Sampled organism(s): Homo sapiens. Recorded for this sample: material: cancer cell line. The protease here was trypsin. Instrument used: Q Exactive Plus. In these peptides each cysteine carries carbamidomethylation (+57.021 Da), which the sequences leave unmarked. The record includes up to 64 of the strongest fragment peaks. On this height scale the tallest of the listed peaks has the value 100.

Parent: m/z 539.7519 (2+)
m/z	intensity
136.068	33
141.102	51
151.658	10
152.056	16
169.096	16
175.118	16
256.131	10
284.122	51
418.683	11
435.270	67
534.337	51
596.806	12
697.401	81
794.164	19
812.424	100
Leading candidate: S(ph)VDYVLFR
Confidence: 0.99
Lower-ranked matches: none
Formula: C47H72N11O16P; Theoretical neutral mass: 1077.4896 Da; Explained intensity: 70%; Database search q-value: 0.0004; Species: Homo sapiens; Observed mass: 1077.489 Da; Order not shown by the fragments: S1-V2, L6-F7
Fragment matches:
169.096	b2-H3PO4
175.118	y1
284.122	b3-H3PO4
435.270	y3
534.337	y4
697.401	y5
812.424	y6